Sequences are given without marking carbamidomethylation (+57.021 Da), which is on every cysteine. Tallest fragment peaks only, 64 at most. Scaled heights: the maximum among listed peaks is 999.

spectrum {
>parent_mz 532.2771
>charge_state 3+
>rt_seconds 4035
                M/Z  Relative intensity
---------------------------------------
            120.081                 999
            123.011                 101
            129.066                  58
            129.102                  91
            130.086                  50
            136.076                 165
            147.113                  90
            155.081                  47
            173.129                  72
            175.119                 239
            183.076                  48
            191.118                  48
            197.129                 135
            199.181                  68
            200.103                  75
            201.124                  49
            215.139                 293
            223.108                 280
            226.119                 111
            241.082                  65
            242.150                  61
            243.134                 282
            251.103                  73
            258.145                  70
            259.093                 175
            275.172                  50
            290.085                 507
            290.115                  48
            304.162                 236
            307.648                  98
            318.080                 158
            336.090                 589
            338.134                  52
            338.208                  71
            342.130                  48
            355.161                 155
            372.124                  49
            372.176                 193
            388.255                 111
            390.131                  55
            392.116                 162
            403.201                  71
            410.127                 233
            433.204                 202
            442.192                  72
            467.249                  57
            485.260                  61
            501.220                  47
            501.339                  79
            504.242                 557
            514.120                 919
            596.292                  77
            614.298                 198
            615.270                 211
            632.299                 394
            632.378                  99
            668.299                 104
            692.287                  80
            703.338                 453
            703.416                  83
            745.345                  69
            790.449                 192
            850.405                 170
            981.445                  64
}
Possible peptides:
#1 SYSPQEISAMILQK, probability 0.90
Modifications: none; Elemental formula: C70H115N17O23S; Theoretical neutral mass: 1593.8072 Da; Error: +1.4 ppm; Cleavages seen: 10 of 13; Neutral mass: 1593.809 Da
Peaks accounted for: 129.10 (y1-H2O), 130.09 (y1-NH3), 136.08 (Imm-Y), 147.11 (y1), 223.11 (a2), 251.10 (b2), 258.15 (y2-NH3), 275.17 (y2), 338.13 (b3), 388.26 (y3), 501.34 (y4), 632.38 (y5), 692.29 (b6), 703.42 (y6), 790.45 (y7)
Another precursor seems to contribute: EIIEEMFAQAEER, 3+, precursor 532.25. Ions: 175.12 (y1), 243.13 (b2), 304.16 (y2), 433.20 (y3), 485.26 (b4), 504.24 (y4), 632.30 (y5), 703.34 (y6), 745.35 (b6), 850.41 (y7), 981.45 (y8)

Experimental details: The digesting enzyme was trypsin. Fragmentation: HCD; instrument: Orbitrap Exploris 480.